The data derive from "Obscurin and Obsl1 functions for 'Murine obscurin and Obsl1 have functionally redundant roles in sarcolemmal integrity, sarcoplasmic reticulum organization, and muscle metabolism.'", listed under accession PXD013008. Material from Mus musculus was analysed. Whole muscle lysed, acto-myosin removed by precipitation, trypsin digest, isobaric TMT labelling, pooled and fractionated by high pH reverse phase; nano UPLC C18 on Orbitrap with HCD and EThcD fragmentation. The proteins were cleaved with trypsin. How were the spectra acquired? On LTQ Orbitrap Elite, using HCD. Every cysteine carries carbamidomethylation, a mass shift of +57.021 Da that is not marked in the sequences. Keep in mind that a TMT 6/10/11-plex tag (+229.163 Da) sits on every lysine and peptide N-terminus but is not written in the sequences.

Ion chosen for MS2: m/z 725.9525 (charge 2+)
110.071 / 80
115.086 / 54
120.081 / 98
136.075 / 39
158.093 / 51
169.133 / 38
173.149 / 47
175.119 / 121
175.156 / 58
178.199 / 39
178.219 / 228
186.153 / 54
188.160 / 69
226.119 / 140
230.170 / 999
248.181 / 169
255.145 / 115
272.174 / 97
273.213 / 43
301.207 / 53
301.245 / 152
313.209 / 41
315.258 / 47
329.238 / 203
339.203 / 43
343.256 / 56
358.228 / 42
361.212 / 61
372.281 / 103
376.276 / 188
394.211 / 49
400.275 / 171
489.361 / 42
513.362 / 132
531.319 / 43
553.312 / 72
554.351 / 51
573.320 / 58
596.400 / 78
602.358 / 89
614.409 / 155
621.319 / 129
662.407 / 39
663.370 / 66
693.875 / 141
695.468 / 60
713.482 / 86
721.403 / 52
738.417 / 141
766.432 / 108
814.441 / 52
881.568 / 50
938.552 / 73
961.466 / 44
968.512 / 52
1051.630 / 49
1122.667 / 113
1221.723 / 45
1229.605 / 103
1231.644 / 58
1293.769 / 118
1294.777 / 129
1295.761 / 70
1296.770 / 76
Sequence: VAITVPAPQLGR, 99%
Modified residues: only the fixed ones | Theoretical neutral mass: 1449.8870 Da | Precursor mass error: +2.3 ppm | Species: Mus musculus | Stretches of unproven order: P6-A7, P8-G11
Matched peaks:
  158.093 y1-NH3
  175.119 y1
  230.170 whole tag
  301.245 a1
  329.238 b1
  339.203 int(PQL)
  372.281 a2
  394.211 int(PAPQ)
  400.275 b2
  513.362 b3
  553.312 y5-NH3
  596.400 b4-H2O
  614.409 b4
  695.468 b5-H2O
  713.482 b5
  721.403 y7-NH3
  738.417 y7
  881.568 b7
  938.552 y9
  1051.630 y10
  1122.667 y11